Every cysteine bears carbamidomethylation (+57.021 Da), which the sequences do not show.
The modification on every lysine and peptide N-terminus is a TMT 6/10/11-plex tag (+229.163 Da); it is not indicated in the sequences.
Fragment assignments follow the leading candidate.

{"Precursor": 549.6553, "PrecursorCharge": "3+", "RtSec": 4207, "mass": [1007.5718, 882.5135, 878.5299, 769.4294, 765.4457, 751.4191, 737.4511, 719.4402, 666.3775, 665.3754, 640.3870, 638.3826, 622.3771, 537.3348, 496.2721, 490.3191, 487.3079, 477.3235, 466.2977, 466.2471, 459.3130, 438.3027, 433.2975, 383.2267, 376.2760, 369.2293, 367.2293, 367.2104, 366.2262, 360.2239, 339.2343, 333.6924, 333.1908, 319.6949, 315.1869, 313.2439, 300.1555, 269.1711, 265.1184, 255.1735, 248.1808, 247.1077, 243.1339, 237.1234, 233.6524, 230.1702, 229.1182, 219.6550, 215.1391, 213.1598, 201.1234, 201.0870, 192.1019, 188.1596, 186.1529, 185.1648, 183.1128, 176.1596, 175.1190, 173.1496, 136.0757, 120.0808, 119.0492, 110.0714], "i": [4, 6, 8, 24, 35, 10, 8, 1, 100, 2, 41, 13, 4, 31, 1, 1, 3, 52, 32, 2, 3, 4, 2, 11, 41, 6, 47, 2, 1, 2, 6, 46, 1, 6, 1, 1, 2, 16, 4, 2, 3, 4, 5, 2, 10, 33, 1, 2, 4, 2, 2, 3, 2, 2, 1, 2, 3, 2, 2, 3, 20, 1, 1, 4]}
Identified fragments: y1 376.2760, y2 477.3235, y3 640.3870, y4 769.4294, y5 882.5135, b1 367.2293, b2 466.2977, b2^2+ 233.6524, b3 537.3348, b3^2+ 269.1711, b4 666.3775, b4^2+ 333.6924, b5 765.4457, b5^2+ 383.2267, b6 878.5299, b7 1007.5718, y2-H2O 459.3130, y3-H2O 622.3771, y4-H2O 751.4191, a1 339.2343, a2 438.3027, a4 638.3826, a5 737.4511, int(VL-CO) 185.1648, int(AE) 201.0870, int(EV-CO) 201.1234, int(VL) 213.1598, int(LE-CO) 215.1391, int(EV) 229.1182, int(YT-CO) 237.1234, int(LE) 243.1339, int(YT-H2O) 247.1077, int(YT) 265.1184, int(VAE) 300.1555, immonium H 110.0714, immonium Y 136.0757, tag ion 230.1702
Possible identities: {"HVAEVLEYTK": 0.99}
Modified residues: only the fixed ones | Formula: C70[13C]8H125N15[15N]2O21 | Error: -0.3 ppm | Share of listed intensity explained: 92% | Cleavages seen: 9 of 9 | Precursor neutral mass: 1645.944 Da

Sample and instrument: Source species: Mus musculus. Enzymatic digestion was performed using trypsin. Acquired on Orbitrap Eclipse with HCD.